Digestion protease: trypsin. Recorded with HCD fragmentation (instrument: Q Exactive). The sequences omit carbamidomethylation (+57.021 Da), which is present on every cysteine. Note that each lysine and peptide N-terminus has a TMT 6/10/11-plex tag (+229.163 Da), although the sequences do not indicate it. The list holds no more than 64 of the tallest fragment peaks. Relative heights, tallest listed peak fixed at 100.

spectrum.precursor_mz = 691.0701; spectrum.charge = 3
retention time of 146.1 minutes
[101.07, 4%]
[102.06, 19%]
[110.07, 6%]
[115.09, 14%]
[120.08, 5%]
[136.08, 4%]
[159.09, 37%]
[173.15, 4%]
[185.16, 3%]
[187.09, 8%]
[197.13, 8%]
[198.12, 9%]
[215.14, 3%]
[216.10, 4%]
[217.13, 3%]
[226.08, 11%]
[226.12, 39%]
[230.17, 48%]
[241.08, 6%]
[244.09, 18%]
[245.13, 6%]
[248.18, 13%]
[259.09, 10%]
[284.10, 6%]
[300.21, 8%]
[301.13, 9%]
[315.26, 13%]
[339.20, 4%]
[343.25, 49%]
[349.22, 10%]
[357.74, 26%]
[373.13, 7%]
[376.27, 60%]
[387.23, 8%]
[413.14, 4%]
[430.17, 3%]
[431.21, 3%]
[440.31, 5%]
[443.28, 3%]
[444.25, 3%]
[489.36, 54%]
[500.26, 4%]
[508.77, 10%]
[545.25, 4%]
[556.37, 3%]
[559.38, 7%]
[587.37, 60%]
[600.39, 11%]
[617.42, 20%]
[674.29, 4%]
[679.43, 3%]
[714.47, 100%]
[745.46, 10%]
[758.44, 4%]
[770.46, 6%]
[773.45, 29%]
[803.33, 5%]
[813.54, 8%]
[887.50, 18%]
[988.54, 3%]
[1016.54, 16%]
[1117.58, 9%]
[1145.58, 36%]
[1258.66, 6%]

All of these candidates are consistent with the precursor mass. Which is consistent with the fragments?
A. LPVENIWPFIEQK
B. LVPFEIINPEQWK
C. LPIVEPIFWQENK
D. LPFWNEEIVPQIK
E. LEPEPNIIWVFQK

(D)
b and y ions matched in the spectrum: 3 for A, 2 for B, 3 for C, 14 for D and 2 for E.

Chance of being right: 99%
Peaks accounted for: 714.47 y4 | 376.27 y1 | 587.37 b3 | 489.36 y2 | 343.25 b1 | 230.17 whole tag | 226.12 PQ internal | 159.09 immonium W | 1145.58 b7 | 773.45 b4 | 357.74 y4^2 | 617.42 y3 | 102.06 immonium E | 887.50 b5 | 244.09 NE internal | 1016.54 b6 | 315.26 a1 | 600.39 y3-NH3 | 226.08 NE-H2O internal | 349.22 y4-NH3^2 | 745.46 a4 | 259.09 EE internal | 301.13 WN internal | 198.12 PQ-CO internal | 1117.58 a7 | 197.13 VP internal | 813.54 y5 | 559.38 a3 | 373.13 NEE internal | 245.13 PF internal | 241.08 EE-H2O internal | 1258.66 b8 | 803.33 PFWNEE internal | 120.08 immonium F | 440.31 b2 | 674.29 PFWNE internal | 339.20 PQI internal | 101.07 immonium Q | 545.25 PFWN internal | 216.10 NE-CO internal | 430.17 WNE internal | 988.54 a6 | 431.21 PFW internal | 217.13 PF-CO internal